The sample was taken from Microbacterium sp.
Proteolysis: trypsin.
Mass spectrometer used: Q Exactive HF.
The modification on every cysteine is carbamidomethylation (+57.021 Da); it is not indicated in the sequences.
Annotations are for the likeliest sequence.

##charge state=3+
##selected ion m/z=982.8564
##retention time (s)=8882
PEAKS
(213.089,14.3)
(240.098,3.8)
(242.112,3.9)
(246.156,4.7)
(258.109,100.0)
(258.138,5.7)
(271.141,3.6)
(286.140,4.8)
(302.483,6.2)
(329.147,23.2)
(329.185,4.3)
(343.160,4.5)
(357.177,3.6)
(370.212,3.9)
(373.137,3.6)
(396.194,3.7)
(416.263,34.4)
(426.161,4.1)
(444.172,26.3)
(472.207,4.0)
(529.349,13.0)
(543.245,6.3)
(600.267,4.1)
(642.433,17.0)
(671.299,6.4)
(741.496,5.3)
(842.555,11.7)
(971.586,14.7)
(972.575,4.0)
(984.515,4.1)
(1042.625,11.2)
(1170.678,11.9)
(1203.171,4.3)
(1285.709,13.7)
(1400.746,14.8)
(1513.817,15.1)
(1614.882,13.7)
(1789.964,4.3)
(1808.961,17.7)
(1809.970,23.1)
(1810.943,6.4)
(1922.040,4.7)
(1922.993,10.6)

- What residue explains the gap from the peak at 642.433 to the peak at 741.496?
  That is a gap of 99.063, so it matches valine (V) (residue mass 99.068).

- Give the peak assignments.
  y2: 246.156
y4: 416.263
y5: 529.349
y6: 642.433
y7: 741.496
y8: 842.555
y9: 971.586
y10: 1042.625
y11: 1170.678
y12: 1285.709
y13: 1400.746
y14: 1513.817
y15: 1614.882
y17: 1808.961
y18: 1922.040
b3: 258.109
b4: 329.147
b5: 444.172
b6: 543.245
b7: 600.267
b8: 671.299
b3-H2O: 240.098
b5-H2O: 426.161
int GAAA: 271.141
int ADV: 286.140
int ADVG: 343.160
int AADV: 357.177
int LDDQ: 472.207
y17+i: 1809.970

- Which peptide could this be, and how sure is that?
  #1 DAAADVGAAAVLLGHTLDDQAETVLLGLAR, 99%